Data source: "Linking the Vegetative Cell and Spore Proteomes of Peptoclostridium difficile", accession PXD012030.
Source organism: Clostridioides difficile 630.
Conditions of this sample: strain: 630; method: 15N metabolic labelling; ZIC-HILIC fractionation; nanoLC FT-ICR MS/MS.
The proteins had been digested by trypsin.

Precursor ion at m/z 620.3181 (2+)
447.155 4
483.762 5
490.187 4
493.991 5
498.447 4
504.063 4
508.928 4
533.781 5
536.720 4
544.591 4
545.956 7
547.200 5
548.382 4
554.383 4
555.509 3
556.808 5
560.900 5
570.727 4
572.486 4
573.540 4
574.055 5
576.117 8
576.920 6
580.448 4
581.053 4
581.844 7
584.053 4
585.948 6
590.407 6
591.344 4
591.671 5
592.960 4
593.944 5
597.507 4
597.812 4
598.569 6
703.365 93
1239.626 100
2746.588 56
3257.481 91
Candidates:
#1 SSFSKPESATAK (60%)
Observed mass: 1238.622 Da
Annotation: 703.365 y7; 1239.626 prec